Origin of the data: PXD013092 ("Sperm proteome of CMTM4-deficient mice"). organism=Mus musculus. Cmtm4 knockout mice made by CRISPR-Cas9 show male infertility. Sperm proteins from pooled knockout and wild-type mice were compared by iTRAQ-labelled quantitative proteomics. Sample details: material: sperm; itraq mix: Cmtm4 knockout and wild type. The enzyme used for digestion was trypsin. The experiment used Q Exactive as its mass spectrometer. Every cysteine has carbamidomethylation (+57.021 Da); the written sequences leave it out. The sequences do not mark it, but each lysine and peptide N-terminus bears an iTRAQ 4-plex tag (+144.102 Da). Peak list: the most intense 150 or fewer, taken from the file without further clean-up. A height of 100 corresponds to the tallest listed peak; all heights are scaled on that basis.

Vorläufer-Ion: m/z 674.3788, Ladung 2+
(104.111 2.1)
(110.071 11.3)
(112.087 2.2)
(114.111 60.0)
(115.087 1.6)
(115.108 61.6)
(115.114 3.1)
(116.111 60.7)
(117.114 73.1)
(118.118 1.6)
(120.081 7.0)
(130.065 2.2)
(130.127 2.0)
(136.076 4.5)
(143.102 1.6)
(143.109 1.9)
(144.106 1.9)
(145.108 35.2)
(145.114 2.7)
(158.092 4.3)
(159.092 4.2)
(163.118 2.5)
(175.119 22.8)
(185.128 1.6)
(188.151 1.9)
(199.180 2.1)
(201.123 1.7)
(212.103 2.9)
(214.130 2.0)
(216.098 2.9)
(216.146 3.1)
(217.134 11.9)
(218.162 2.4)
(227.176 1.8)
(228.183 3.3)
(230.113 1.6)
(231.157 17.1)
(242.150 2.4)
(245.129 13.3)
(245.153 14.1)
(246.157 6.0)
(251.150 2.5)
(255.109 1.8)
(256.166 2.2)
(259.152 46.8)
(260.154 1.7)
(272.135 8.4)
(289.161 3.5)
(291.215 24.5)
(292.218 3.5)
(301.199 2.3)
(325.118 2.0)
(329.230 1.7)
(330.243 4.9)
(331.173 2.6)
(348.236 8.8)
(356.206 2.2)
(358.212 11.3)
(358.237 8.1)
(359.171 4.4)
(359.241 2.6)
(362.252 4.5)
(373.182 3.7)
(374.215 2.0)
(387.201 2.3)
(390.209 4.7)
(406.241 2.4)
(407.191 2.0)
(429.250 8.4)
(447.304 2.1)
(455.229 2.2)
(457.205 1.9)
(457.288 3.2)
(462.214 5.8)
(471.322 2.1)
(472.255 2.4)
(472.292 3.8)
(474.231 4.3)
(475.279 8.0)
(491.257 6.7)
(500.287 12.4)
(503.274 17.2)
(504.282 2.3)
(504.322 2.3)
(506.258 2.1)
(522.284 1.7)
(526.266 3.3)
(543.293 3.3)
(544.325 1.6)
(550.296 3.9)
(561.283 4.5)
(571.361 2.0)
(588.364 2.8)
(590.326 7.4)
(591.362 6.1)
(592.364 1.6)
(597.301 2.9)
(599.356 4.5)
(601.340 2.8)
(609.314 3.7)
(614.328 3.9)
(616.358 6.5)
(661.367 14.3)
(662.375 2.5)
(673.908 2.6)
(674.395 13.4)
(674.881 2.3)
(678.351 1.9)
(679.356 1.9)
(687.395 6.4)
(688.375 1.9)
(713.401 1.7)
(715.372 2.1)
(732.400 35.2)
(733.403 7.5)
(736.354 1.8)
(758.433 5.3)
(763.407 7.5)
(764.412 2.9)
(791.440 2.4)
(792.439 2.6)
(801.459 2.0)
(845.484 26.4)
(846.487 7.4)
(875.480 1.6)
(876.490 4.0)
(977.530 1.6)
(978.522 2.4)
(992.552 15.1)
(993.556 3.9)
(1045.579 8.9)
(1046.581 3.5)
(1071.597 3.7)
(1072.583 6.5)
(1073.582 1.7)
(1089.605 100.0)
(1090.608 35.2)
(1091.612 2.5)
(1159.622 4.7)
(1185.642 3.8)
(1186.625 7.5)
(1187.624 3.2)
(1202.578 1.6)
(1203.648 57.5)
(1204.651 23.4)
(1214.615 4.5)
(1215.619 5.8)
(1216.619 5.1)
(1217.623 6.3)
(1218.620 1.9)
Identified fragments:
mz,ion
175.119,y1+
289.161,y2+
390.209,y3+
491.257,y4+
590.326,y5+
661.367,y6+
732.400,y7+
845.484,y8+
992.552,y9+
1089.605,y10+
259.152,b1+
356.206,b2+
503.274,b3+
616.358,b4+
687.395,b5+
758.433,b6+
158.092,y1-NH3+
272.135,y2-NH3+
373.182,y3-NH3+
474.231,y4-NH3+
715.372,y7-NH3+
1071.597,y10-H2O+
1072.583,y10-NH3+
231.157,a1+
475.279,a3+
588.364,a4+
185.128,internal LA
201.123,internal VT
216.098,internal TN
217.134,internal PF-CO
242.150,internal AAV
245.129,internal PF
256.166,internal LAA
358.212,internal PFL
429.250,internal PFLA
500.287,internal PFLAA
599.356,internal PFLAAV
112.087,immonium R-NH3
120.081,immonium F
145.108,cleaved tag
114.111,reporter
115.108,reporter
115.114,reporter
116.111,reporter
117.114,reporter
118.118,reporter 13C
260.154,b1+ 13C
504.282,b3+ 13C
662.375,y6+ 13C
733.403,y7+ 13C
846.487,y8+ 13C
993.556,y9+ 13C
1073.582,y10-NH3+ 13C
1090.608,y10+ 13C
1091.612,y10+ 13C2
Assignment: NPFLAAVTTNR (99%)
Elemental formula: C57[13C]3H98N17[15N]O17; Calculated mass: 1346.7428 Da; Precursor error: +0.2 ppm; Share of listed intensity explained: 66%; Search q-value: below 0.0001; Species: Mus musculus; Measured neutral mass: 1346.743 Da; Order not fixed by the main ion series: none